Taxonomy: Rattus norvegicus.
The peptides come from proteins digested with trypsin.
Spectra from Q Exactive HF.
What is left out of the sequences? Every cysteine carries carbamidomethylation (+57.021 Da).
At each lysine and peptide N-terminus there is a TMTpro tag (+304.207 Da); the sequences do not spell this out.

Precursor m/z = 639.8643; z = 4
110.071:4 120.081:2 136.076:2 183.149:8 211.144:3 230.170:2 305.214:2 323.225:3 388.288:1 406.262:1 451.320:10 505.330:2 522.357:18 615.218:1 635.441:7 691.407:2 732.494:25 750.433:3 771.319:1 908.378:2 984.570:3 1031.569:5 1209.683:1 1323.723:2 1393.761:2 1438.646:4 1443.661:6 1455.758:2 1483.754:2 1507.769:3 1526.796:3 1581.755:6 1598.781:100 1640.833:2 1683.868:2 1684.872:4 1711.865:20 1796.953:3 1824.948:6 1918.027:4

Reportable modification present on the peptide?
No, nothing to report.

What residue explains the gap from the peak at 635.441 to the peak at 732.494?
The match is proline (P): gap 97.053, residue mass 97.053.

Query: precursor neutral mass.
A neutral mass of 2555.428 Da follows from (m/z − 1.00728) × 4.

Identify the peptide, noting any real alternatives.
TVWHRPQNCDIIPLAK (0.99)

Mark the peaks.
| m/z | ion |
|---|---|
| 451.320 | y1 +K |
| 522.357 | y2 +A |
| 635.441 | y3 +L |
| 732.494 | y4 +P |
| 406.262 | b1 +T |
| 505.330 | b2 +V |
| 691.407 | b3 +W |
| 984.570 | b5 +HR |
| 1209.683 | b7 +PQ |
| 1323.723 | b8 +N |
| 1483.754 | b9 +C |
| 1598.781 | b10 +D |
| 1711.865 | b11 +I |
| 1824.948 | b12 +I |
| 1581.755 | b10-NH3 |
| 1455.758 | a9 |
| 1683.868 | a11 |
| 1796.953 | a12 |
| 183.149 | internal-IP-CO |
| 211.144 | internal-IP |
| 615.218 | internal-PQNCD |
| 110.071 | imm(H) |
| 305.214 | whole tag |

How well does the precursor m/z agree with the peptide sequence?
From the calculated m/z, 639.8646, an error of -0.4 ppm follows.

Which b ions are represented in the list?
b1, b2, b3, b5, b7, b8, b9, b10, b11 and b12.

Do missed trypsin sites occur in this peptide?
None were missed.

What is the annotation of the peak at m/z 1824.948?
For m/z 1824.948, the assignment is b12: the first 12 residues (TVWHRPQNCDII), charge 1+.